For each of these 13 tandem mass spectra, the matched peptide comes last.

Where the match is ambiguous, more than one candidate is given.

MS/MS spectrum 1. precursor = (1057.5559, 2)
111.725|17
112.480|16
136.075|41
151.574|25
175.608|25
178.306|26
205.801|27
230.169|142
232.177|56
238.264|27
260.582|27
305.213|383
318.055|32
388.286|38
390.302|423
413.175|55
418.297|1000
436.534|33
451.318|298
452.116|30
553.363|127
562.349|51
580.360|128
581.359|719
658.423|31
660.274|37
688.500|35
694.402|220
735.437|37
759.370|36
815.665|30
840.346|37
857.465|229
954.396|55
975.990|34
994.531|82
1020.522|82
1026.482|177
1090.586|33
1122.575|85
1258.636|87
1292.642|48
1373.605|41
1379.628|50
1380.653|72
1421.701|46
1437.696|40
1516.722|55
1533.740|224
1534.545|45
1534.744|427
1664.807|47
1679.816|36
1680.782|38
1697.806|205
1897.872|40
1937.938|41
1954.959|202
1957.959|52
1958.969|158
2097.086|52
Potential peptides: {"(tmtpro)-IYPGSGNTYYNEK(tmtpro)": "99%"}
Peak annotations:
b1	418.297
b2	581.359
b11	1534.744
a1	390.302
tag ion	305.213
y1	451.318
y4	857.465
y11	1533.740
y3	694.402
y2	580.360
a2	553.363
y5	1020.522
b11-H2O	1516.722
int. PGSGN	413.175
y2-H2O	562.349
y8	1292.642
imm. Y	136.075
b4	735.437

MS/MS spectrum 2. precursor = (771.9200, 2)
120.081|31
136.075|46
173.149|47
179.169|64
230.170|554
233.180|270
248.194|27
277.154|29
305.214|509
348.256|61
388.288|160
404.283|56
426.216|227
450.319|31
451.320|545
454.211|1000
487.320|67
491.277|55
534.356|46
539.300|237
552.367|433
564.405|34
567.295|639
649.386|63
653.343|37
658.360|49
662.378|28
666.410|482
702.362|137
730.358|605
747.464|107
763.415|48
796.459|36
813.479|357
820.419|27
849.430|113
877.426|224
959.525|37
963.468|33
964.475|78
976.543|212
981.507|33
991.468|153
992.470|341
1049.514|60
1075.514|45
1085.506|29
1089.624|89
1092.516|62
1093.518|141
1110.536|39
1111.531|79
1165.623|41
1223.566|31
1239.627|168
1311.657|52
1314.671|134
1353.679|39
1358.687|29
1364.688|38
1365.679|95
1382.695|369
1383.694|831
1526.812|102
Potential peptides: {"[+304.2071]-C[+45.9877]IYFNTK[+304.2071]": "90%"}
Protein: Flavin-containing monooxygenase 1 (Fmo1, P50285)
Protein positions: 103-109
Peak annotations:
b1	454.211
b2	567.295
b3	730.358
y1	451.320
tag ion	305.214
y3	666.410
y2	552.367
y4	813.479
a2	539.300
a1	426.216
b4	877.426
y5	976.543
b5	991.468
a3	702.362
a4	849.430
y6	1089.624
y3-NH3	649.386
b6	1092.516
y2-H2O	534.356
imm. Y	136.075
y4-NH3	796.459
a5	963.468
imm. F	120.081
int. IY	277.154

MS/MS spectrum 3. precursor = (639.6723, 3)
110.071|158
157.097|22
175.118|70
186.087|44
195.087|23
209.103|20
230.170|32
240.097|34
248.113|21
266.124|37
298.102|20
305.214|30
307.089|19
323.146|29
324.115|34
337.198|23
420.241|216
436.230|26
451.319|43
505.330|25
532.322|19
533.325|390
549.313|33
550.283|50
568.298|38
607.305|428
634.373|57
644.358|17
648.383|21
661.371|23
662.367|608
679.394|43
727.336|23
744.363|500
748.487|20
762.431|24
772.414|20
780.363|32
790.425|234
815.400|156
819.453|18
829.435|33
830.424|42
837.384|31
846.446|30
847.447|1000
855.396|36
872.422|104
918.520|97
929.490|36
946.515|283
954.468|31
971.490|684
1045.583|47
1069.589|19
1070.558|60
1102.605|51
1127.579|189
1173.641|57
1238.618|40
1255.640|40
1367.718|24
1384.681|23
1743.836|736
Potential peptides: {"[+304.2071]-DLEQGVVGAHGLLC[+45.9877]R": "90%"}
Protein: Glyoxylate reductase/hydroxypyruvate reductase (Grhpr, Q91Z53)
Protein positions: 44-58
Peak annotations:
b5	847.447
y9	971.490
b3	662.367
y6	744.363
y5	607.305
b2	533.325
b6	946.515
b4	790.425
b1	420.241
y11	1127.579
imm. H	110.071
y7	815.400
y8	872.422
a6	918.520
y1	175.118
y10	1070.558
a3	634.373
b9	1173.641
b8	1102.605
y4	550.283
b7	1045.583
int. QG	186.087
b5-NH3	830.424
y12	1255.640
y12-NH3	1238.618
int. GAH	266.124
y8-NH3	855.396
b6-NH3	929.490
y2	324.115
b5-H2O	829.435
y9-NH3	954.468
tag ion	305.214
int. GAHG	323.146
a2	505.330
a4	762.431
b11	1367.718
y6-NH3	727.336
y13	1384.681
int. HG	195.087
int. GV	157.097
b4-H2O	772.414
int. AH	209.103
y2-NH3	307.089
a5	819.453
b3-H2O	644.358

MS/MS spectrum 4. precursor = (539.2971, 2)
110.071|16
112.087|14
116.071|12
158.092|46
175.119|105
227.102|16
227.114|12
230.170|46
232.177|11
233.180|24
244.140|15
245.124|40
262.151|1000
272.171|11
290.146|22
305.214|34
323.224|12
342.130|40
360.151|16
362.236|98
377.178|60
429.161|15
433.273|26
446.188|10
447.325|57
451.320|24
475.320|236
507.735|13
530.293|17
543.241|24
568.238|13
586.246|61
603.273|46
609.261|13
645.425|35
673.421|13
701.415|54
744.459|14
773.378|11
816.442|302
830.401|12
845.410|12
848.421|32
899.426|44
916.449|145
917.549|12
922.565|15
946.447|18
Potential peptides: {"(tmtpro)-GLPEDSR": "98%"}
Peak annotations:
y2	262.151
b5	816.442
b2	475.320
y1	175.119
b1	362.236
y5-NH3	586.246
y3	377.178
a2	447.325
b4	701.415
y1-NH3	158.092
y5	603.273
int. PED	342.130
y2-NH3	245.124
tag ion	305.214
p-H2O^2	530.293
int. PE	227.102
y3-NH3	360.151
int. PEDS	429.161
y2-H2O	244.140
imm. R-NH3	112.087
a4	673.421

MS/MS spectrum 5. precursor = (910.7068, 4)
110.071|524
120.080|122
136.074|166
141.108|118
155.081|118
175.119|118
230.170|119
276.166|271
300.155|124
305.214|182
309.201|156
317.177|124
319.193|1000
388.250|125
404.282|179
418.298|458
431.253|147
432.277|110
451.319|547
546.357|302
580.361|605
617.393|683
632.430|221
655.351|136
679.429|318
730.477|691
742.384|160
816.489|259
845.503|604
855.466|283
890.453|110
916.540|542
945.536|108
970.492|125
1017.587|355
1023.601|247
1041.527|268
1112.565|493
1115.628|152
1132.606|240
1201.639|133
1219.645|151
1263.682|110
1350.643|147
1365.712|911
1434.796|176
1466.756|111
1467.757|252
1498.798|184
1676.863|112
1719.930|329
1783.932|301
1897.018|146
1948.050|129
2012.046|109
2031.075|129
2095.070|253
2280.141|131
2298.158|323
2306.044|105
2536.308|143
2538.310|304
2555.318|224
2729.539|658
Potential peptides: {"[+304.2071]-IQAIDATDSC[+45.9877]IM[+15.9949]DIGLDHM[+15.9949]VGLEHVEK[+304.2071]": "90%"}
Protein: ATP synthase subunit s, mitochondrial (Dmac2l, Q9CRA7)
Protein positions: 87-113
Peak annotations:
b4	730.477
b3	617.393
y2	580.361
b5	845.503
y1	451.319
b6	916.540
imm. H	110.071
b1	418.298
b7	1017.587
y13-CH4SO	1719.930
y3	679.429
b2	546.357
y13	1783.932
y4	816.489
y16-CH4SO	2095.070
b8	1132.606
y10	1498.798
tag ion	305.214
y10-CH4SO	1434.796
y7	1115.628
b9	1219.645
b10-H2O	1350.643
y14	1897.018
b9-H2O	1201.639
y15-CH4SO	1948.050
int. AID	300.155
y15	2012.046
y5	945.536

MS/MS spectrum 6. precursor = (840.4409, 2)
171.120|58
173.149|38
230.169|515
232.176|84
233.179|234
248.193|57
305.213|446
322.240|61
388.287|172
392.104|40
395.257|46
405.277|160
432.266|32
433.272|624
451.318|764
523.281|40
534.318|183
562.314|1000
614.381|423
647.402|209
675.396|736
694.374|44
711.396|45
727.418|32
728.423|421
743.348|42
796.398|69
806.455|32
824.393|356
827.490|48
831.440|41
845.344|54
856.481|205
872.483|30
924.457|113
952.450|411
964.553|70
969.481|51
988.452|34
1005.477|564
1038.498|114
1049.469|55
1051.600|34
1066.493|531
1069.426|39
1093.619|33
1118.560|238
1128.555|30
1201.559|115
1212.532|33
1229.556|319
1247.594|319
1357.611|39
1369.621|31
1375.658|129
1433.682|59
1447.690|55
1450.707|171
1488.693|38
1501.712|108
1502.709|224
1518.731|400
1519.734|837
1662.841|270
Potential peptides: {"[+304.2071]-QEIC[+45.9877]QNYK[+304.2071]": "90%"}
Peak annotations:
b2	562.314
y1	451.318
b3	675.396
b1	433.272
y5	1005.477
b6	1066.493
tag ion	305.213
y2	614.381
y3	728.423
b5	952.450
b4	824.393
b7	1229.556
y7	1247.594
y6	1118.560
a3	647.402
y4	856.481
a2	534.318
a1	405.277
a7	1201.559
a6	1038.498
a5	924.457
a4	796.398
b6-NH3	1049.469
y3-NH3	711.396
p-H2O^2	831.440
int. C[+45.9877]QN	392.104
y5-NH3	988.452
b7-NH3	1212.532

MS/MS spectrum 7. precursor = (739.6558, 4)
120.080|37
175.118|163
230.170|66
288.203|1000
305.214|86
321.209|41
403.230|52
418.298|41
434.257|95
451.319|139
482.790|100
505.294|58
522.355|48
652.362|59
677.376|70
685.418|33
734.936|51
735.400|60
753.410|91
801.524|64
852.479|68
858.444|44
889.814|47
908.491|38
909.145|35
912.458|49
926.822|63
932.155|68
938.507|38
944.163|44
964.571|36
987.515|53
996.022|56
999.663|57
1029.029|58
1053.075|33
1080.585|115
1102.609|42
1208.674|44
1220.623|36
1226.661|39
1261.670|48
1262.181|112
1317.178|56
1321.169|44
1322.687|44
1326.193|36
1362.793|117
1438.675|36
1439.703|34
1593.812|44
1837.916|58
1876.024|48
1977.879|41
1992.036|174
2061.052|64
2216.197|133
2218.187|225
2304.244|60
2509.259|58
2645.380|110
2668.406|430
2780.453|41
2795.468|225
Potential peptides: {"(tmtpro)-EAFTVIDQNRDGIIDK(tmtpro)EDLR": "99%"}
Peak annotations:
y2	288.203
b18	2668.406
b15	1992.036
y1	175.118
y9	1362.793
b7	1080.585
y19^2 M+1	1262.181
y5^2	482.790
b1	434.257
b4	753.410
tag ion	305.214
int. DK(tmtpro)E	677.376
b5	852.479
p-NH3^4	735.400
y17	2304.244
b3	652.362
b2	505.294
y14^2	996.022
b15-H2O^2	987.515
y3	403.230
y19^2	1261.670
y13	1876.024
b9	1322.687
b11	1593.812
y13^2	938.507
imm. F	120.080
b18-NH3^2	1326.193
y5	964.571

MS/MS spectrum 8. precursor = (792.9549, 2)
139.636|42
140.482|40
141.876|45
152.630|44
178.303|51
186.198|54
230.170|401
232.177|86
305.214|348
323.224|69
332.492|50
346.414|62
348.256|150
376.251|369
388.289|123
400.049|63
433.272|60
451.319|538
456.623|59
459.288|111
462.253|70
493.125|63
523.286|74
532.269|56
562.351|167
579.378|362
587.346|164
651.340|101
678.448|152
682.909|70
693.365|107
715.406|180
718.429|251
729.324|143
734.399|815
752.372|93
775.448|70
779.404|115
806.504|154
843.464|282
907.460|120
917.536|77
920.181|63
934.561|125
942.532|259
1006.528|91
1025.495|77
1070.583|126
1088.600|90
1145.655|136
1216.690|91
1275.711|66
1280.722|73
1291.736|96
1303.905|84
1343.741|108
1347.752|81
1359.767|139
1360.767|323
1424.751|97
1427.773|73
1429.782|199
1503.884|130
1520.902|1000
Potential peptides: {"(tmtpro)-AM(ox)QQQVQK(tmtpro)": "99%"}
Protein: Hsp70-binding protein 1 (Hspbp1, Q99P31)
Protein positions: 236-243
Peak annotations:
y1	451.319
b1	376.251
y2	579.378
tag ion	305.214
b5-CH4SO	843.464
b6-CH4SO	942.532
b4-CH4SO	715.406
y2-NH3	562.351
b3-CH4SO	587.346
y4	806.504
y3	678.448
a1	348.256
y7-CH4SO	1145.655
b7-CH4SO	1070.583
y5	934.561
b5	907.460
b4	779.404
b2-CH4SO	459.288
b3	651.340
b6	1006.528
y5-NH3	917.536
b2	523.286

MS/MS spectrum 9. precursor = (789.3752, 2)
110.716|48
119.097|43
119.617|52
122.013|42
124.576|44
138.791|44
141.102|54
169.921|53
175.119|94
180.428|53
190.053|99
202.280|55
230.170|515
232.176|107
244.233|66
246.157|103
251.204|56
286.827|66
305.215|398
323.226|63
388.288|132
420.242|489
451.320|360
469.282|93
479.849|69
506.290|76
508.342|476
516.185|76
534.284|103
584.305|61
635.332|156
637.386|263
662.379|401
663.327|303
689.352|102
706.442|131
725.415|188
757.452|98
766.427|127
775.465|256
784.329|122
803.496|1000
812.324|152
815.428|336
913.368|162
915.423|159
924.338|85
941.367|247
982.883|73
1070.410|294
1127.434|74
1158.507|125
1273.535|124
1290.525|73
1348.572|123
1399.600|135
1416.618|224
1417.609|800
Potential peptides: {"[+304.2071]-DNEC[+45.9877]EEGK[+304.2071]": "90%"}
Protein: Solute carrier family 12 member 1 (Slc12a1, P55014)
Protein positions: 843-850
Peak annotations:
b1	420.242
y2	508.342
tag ion	305.215
y1	451.320
b3	663.327
b6	1070.410
y3	637.386
b5	941.367
a5	913.368
y5	915.423
a3	635.332
b4	812.324
y4	766.427
y7	1158.507
a4	784.329
b2	534.284
b5-NH3	924.338
a2	506.290
b7	1127.434

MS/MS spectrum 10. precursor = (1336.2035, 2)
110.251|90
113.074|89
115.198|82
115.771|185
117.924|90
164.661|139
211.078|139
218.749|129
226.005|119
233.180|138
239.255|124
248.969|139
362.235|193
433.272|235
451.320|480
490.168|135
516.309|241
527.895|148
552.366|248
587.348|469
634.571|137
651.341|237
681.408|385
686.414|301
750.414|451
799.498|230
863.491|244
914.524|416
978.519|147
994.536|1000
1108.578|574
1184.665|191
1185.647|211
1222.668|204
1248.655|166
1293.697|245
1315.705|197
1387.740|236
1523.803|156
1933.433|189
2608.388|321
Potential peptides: {"(tmtpro)-GAM(ox)AVIDGNVMAINPSEETK(tmtpro)": "99%"}
Protein: Clustered mitochondria protein homolog (Cluh, Q5SW19)
Protein positions: 396-415
Peak annotations:
y6	994.536
y7	1108.578
y1	451.320
b4-CH4SO	587.348
b5	750.414
b7-CH4SO	914.524
y3	681.408
b5-CH4SO	686.414
y2	552.366
b6	863.491
b3-CH4SO	516.309
b4	651.341
b2	433.272
b6-CH4SO	799.498
b11-CH4SO	1315.705
b1	362.235
b10	1248.655
b7	978.519

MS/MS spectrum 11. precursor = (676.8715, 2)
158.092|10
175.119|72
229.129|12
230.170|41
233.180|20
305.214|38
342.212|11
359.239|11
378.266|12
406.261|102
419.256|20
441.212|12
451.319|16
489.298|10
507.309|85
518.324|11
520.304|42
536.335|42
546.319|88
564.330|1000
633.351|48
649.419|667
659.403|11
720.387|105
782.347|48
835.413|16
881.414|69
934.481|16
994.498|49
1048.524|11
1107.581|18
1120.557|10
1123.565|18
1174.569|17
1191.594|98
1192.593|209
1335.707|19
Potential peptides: {"[+304.2071]-NVDC[+45.9877]VLLAR": "90%"}
Protein: S-methyl-5'-thioadenosine phosphorylase (Mtap, Q9CQ65)
Protein positions: 52-60
Peak annotations:
y6	720.387
y1	175.119
b5	881.414
b6	994.498
b3	633.351
b4	782.347
tag ion	305.214
b1	419.256
b7	1107.581
y8	934.481
y7	835.413
y2-NH3	229.129
b2	518.324
y3-NH3	342.212
y3	359.239
y1-NH3	158.092

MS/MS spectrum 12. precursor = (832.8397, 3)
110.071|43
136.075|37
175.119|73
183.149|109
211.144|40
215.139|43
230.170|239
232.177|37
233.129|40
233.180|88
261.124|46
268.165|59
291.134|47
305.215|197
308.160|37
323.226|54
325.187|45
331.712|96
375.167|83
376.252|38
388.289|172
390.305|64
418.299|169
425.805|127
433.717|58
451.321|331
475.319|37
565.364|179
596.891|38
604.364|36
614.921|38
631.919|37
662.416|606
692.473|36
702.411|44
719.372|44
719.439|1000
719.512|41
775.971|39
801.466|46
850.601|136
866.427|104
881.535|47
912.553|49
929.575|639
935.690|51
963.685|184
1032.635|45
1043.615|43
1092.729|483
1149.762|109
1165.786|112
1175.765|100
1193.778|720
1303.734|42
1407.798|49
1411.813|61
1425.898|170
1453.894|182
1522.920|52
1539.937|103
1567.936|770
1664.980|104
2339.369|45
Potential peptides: {"(tmtpro)-LK(tmtpro)IETPYNPLGPNK(tmtpro)": "99%"}
Protein: 4632419I22Rik protein (Brip1os, Q6NXM5)
Protein positions: 228-241
Peak annotations:
y4	719.439
b8	1567.936
b5	1193.778
y6	929.575
y3	662.416
b4	1092.729
y1	451.321
tag ion	305.215
b3	963.685
b7	1453.894
y2	565.364
a7	1425.898
b1	418.299
b2	850.601
b2^2	425.805
a5	1165.786
int. PL-CO	183.149
b9	1664.980
a8	1539.937
b5-H2O	1175.765
y3^2	331.712
int. PYN	375.167
a1	390.305
int. PLG	268.165
a3	935.690
y6-NH3	912.553
int. PY	261.124
int. NPL	325.187
y4-NH3	702.411
y7	1043.615
y9	1303.734
int. PY-CO	233.129
int. PL	211.144
imm. Y	136.075

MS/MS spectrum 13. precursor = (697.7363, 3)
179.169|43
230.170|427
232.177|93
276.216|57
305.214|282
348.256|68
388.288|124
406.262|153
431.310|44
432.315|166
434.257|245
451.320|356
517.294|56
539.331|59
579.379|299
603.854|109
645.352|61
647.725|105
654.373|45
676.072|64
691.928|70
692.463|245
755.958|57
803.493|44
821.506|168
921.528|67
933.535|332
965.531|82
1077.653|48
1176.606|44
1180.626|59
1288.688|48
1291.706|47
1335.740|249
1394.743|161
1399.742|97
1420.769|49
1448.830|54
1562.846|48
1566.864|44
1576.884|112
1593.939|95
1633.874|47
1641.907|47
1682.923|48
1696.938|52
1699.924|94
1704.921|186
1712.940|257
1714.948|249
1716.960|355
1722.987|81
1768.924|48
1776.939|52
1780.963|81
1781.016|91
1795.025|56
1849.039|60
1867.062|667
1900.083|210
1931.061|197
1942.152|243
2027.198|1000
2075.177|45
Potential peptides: {"(tmtpro)-EM(ox)QK(tmtpro)EEIQK(tmtpro)": "99%"}
Protein: Golgin subfamily A member 5 (Golga5, Q9QYE6)
Protein positions: 474-482
Peak annotations:
y1	451.320
y2	579.379
tag ion	305.214
b6-CH4SO	1335.740
y3	692.463
b1	434.257
y4	821.506
a1	406.262
b8-CH4SO	1576.884
b6	1399.742
y8-CH4SO	1593.939
y6^2	691.928
b3-CH4SO	645.352
y7^2	755.958
b2-CH4SO	517.294
b7-CH4SO	1448.830
b4-CH4SO	1077.653
y4-H2O	803.493

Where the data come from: Species sampled: Mus musculus. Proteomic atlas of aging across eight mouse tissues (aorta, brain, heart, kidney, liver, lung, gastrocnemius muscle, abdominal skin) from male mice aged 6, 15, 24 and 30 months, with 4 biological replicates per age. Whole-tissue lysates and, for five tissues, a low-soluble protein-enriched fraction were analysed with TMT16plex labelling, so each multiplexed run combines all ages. The protein sample was treated with trypsin for digestion. The mass spectrometer was Orbitrap Fusion Lumos.